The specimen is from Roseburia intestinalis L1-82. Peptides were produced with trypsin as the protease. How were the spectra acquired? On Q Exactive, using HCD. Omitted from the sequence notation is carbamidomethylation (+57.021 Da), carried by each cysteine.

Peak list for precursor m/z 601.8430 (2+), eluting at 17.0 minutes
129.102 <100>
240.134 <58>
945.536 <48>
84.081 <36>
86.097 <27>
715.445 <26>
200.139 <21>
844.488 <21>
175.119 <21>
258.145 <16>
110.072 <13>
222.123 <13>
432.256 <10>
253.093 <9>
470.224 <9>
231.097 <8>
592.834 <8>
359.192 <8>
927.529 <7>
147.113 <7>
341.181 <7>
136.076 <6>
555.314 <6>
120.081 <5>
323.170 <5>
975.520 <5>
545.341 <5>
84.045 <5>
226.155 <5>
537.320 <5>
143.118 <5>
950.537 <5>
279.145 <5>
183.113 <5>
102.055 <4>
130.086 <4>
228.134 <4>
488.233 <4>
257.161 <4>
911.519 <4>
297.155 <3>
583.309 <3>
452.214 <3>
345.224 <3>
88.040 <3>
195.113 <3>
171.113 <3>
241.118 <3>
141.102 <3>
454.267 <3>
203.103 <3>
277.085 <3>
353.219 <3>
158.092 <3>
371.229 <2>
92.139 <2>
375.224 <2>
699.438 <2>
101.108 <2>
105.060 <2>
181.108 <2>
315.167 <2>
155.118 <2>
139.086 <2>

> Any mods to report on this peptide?
The answer is no.

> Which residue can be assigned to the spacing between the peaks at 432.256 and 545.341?
Gap: 113.085 | Match: leucine or isoleucine (L/I) | Residue mass: 113.084

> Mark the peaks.
175.119 -> y1 +R | 345.224 -> y3 +AV | 432.256 -> y4 +S | 545.341 -> y5 +I | 715.445 -> y7 +IG | 844.488 -> y8 +E | 945.536 -> y9 +T | 537.320 -> y10^2 +K | 258.145 -> b2 +EK | 359.192 -> b3 +T | 488.233 -> b4 +E | 158.092 -> y1-17 | 257.161 -> y2-17 | 927.529 -> y9-18 | 240.134 -> b2-18 | 241.118 -> b2-17 | 341.181 -> b3-18 | 470.224 -> b4-18 | 583.309 -> b5-18 | 102.055 -> a1 | 592.834 -> precursor-18^2 | 143.118 -> IG-28 internal | 171.113 -> IG internal | 203.103 -> TE-28 internal | 231.097 -> TE internal | 371.229 -> IGIS internal | 84.045 -> imm. E-18 | 84.081 -> imm. K-17 | 86.097 -> imm. L/I | 101.108 -> imm. K

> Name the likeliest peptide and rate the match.
EKTEIGISAVR
Estimated confidence: near certain

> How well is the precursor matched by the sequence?
The calculated value is m/z 601.8406, and the resulting error is +4.0 ppm.

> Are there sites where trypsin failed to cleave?
Missed after K2; count 1.

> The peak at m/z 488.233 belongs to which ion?
m/z 488.233, ion b4, the first 4 residues (EKTE), charge 1+.

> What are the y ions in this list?
y1, y3, y4, y5, y7, y8, y9 and y10.